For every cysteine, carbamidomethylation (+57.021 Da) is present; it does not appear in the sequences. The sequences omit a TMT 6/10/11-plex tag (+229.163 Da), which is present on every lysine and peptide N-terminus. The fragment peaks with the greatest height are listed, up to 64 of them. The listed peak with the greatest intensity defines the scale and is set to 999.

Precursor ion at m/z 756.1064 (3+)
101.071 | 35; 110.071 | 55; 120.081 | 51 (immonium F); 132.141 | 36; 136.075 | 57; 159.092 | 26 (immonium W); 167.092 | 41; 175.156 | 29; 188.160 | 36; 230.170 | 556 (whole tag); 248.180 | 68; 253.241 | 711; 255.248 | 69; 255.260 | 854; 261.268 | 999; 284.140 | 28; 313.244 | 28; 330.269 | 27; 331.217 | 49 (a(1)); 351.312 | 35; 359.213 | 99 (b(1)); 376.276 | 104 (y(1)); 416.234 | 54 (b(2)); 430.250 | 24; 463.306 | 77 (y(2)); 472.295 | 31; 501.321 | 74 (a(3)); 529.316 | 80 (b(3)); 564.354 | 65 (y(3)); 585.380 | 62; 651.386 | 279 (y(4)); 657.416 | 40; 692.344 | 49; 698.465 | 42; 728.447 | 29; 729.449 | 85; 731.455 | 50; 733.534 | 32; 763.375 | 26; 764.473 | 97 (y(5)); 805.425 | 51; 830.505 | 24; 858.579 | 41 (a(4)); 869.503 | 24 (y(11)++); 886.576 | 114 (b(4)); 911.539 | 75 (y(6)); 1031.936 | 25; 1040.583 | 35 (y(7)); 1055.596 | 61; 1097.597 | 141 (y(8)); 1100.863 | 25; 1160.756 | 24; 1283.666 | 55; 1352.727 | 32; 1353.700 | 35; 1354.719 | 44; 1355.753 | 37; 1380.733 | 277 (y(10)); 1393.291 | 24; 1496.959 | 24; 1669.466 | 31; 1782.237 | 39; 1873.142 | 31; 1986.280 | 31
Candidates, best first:
#1 EGIKPWGEFISTSK (secure)
Modified residues: only the fixed ones
Share of listed intensity explained: 36%
Bonds covered: 12 of 13
Protein: PRA1 family protein (MGAL_10B003177, A0A8B6GK38)
Protein's organism: Mytilus galloprovincialis
Neutral mass: 2265.297 Da
Order not fixed by the main ion series: P5-W6

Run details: The sample is from Mytilus galloprovincialis. Recorded for this sample: run type: fraction series; material: gills; mixed conditions: control, solvent control (acetone) and TDCPP 10 µg/L at 7 and 28 days; extract: high pH reversed-phase peptide fraction; fraction: fraction 7. Proteolytic enzyme: trypsin. The measurements were made on LTQ Orbitrap Elite.